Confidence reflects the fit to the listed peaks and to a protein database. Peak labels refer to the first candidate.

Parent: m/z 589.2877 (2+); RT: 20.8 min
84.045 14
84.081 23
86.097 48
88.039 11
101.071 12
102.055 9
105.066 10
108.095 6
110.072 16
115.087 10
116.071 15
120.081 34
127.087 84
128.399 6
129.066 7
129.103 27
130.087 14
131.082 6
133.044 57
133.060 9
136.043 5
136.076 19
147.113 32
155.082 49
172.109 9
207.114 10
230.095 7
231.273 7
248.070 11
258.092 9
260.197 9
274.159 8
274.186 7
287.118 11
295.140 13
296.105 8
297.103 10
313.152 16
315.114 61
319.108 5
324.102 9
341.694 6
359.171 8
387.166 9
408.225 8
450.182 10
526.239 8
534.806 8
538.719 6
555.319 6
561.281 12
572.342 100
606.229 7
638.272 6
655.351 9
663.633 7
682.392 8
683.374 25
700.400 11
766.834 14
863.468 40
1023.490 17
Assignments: {"imm(Q-NH3)": 84.045, "imm(K-NH3)": 84.081, "imm(L/I)": 86.097, "imm(Q)": 101.071, "a2": 127.087, "y1-H2O": 129.103, "y1-NH3": 130.087, "imm(C(cam))": 133.044, "imm(Y)": 136.076, "y1": 147.113, "b2": 155.082, "internal-PC(cam)-CO": 230.095, "internal-PC(cam)": 258.092, "y2": 260.197, "a3": 287.118, "internal-PNT-H2O": 295.140, "internal-C(cam)Y-CO": 296.105, "b3-H2O": 297.103, "internal-PNT": 313.152, "b3": 315.114, "internal-C(cam)Y": 324.102, "y6-H2O²⁺": 341.694, "y5-NH3": 555.319, "y5": 572.342, "b5": 606.229, "y6-H2O": 682.392, "y6-NH3": 683.374, "y6": 700.400, "y7": 863.468, "y8": 1023.490}
Proposed peptide: GPC(cam)YQPNTIK (99%)
Modified residues: carbamidomethylation on C3; Chemical formula: C51H80N14O16S; Monoisotopic mass: 1176.5597 Da; Bond coverage: 6 of 9; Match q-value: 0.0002; Precursor neutral mass: 1176.561 Da; Order not shown by the fragments: G1-P2, P6-T8

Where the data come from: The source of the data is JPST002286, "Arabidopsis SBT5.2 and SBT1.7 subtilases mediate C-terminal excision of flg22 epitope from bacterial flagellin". Protease used: trypsin. Peptides were fragmented with HCD and the spectra were recorded on Q Exactive.